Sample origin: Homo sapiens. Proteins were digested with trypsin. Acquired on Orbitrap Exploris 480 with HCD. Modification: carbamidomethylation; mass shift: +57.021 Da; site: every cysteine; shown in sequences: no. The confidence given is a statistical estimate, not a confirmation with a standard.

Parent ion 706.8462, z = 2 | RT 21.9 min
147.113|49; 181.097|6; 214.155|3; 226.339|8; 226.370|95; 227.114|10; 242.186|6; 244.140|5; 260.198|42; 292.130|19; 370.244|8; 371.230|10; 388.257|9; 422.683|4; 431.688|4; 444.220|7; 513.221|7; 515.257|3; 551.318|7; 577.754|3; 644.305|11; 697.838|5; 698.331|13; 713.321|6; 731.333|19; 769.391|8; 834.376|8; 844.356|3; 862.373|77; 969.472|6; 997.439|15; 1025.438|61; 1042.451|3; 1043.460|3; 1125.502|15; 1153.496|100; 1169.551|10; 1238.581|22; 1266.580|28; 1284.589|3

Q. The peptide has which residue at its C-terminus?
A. Lysine, i.e. K.

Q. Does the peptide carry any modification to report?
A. Nope.

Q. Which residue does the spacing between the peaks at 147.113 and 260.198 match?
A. With a residue mass of 113.084, leucine or isoleucine (L/I) matches the gap of 113.085.

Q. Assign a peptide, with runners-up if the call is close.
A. SRAEAESMYQIK
Estimated confidence: near certain

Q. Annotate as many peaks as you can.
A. 147.113 -> y1; 260.198 -> y2; 388.257 -> y3; 551.318 -> y4; 769.391 -> y6; 969.472 -> y8; 1169.551 -> y10; 244.140 -> b2; 444.220 -> b4; 515.257 -> b5; 644.305 -> b6; 731.333 -> b7; 862.373 -> b8; 431.688 -> b8(2+); 1025.438 -> b9; 513.221 -> b9(2+); 1153.496 -> b10; 1266.580 -> b11; 242.186 -> y2-H2O; 370.244 -> y3-H2O; 371.230 -> y3-NH3; 227.114 -> b2-NH3; 713.321 -> b7-H2O; 844.356 -> b8-H2O; 422.683 -> b8-H2O(2+); 834.376 -> a8; 997.439 -> a9; 1125.502 -> a10; 1238.581 -> a11; 697.838 -> precursor-H2O(2+); 698.331 -> precursor-NH3(2+); 292.130 -> internal YQ

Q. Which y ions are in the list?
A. y1, y2, y3, y4, y6, y8 and y10.